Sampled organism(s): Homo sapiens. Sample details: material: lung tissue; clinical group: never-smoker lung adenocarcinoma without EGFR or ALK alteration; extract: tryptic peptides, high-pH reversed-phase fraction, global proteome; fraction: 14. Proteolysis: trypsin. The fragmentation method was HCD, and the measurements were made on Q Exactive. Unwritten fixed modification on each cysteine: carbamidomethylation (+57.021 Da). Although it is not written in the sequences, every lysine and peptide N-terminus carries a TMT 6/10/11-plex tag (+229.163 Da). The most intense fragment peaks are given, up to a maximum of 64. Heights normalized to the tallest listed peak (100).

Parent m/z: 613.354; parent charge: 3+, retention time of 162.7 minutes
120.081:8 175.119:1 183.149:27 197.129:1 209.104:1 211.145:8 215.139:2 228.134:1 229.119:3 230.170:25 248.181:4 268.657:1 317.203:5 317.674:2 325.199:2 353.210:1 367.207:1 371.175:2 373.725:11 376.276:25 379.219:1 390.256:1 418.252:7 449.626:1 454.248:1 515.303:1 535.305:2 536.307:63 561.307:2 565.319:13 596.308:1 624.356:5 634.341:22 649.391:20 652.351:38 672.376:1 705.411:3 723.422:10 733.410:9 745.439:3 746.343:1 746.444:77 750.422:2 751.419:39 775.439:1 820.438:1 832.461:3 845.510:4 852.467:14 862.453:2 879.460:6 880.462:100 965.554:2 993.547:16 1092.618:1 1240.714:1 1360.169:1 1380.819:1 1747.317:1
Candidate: STFSVEIVPICK
Conf.: 0.99
PTMs: only the fixed ones; Elemental formula: C78[13C]8H142N16[15N]2O23S; Calculated mass: 1837.0425 Da; Explained intensity: 92%; Bonds covered: 11 of 11; Taxon: Homo sapiens; Observed mass: 1837.040 Da
Peak assignments:
- 120.081: immonium F
- 183.149: PI-CO internal
- 197.129: VP internal
- 211.145: PI internal
- 229.119: VE internal
- 230.170: intact tag
- 268.657: y2^2
- 317.203: b1
- 325.199: y3^2
- 371.175: PIC internal
- 373.725: y4^2
- 376.276: y1
- 390.256: a2
- 418.252: b2
- 536.307: y2
- 565.319: b3
- 624.356: a4
- 634.341: b4-H2O
- 649.391: y3
- 652.351: b4
- 723.422: a5
- 733.410: b5-H2O
- 746.444: y4
- 751.419: b5
- 845.510: y5
- 852.467: a6
- 862.453: b6-H2O
- 880.462: b6
- 965.554: a7
- 993.547: b7
- 1092.618: b8